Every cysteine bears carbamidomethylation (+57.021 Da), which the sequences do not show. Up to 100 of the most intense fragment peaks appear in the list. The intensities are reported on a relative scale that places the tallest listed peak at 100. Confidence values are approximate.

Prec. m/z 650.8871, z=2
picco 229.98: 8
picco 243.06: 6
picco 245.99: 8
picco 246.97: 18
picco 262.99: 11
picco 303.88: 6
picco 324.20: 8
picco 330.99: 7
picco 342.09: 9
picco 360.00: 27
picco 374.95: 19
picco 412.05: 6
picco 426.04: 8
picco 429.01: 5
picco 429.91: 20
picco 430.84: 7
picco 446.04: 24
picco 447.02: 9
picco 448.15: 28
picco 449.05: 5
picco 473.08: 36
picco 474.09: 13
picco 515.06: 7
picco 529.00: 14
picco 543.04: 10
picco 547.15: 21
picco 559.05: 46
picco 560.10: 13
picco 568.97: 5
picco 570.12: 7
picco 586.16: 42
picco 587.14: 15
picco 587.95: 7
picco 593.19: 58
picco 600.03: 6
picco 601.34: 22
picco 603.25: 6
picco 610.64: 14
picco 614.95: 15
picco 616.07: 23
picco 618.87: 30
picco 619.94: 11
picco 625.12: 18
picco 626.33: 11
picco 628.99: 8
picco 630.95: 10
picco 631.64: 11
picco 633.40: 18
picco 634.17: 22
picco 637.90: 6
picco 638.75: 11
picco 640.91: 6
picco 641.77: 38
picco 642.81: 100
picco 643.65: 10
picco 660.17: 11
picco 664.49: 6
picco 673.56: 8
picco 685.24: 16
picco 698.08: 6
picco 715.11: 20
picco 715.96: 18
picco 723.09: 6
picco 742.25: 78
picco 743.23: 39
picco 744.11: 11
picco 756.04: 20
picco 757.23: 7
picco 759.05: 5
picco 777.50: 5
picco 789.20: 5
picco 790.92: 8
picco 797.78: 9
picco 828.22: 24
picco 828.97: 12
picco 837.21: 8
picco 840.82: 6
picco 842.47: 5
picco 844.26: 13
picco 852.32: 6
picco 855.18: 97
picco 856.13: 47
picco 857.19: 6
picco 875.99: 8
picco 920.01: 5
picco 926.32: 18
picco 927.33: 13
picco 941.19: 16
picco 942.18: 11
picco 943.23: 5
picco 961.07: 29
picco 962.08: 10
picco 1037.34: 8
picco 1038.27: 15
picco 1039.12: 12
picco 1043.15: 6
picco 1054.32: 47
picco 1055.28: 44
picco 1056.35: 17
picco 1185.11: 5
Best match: VM(ox)QALGVLLNVK [0.99]
Modifications: oxidation on M2
Molecular formula: C58H105N15O16S
Calculated mass: 1299.7584 Da
Precursor error: +0.9 ppm
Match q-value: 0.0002
Measured neutral mass: 1299.760 Da
Peak labels:
ion	m/z
y2	245.99
b2	246.97
y3-H2O	342.09
y3	360.00
b3	374.95
b4-NH3	429.01
b4	446.04
b4 M+1	447.02
y4	473.08
y4 M+1	474.09
b5	559.05
b5 M+1	560.10
y5	586.16
y5 M+1	587.14
y11^2	601.34
b6	616.07
precursor-H2O^2	641.77
y6	685.24
b7-NH3	698.08
b7	715.11
y7	742.25
y7 M+1	743.23
b8	828.22
y8	855.18
y8 M+1	856.13
y9	926.32
y9 M+1	927.33
b9	941.19
b9 M+1	942.18
b10-NH3	1038.27
b10-NH3 M+1	1039.12
y10	1054.32

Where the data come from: Digest: trypsin. Ions fragmented via CID. Fragment tolerance: 0.5 m/z.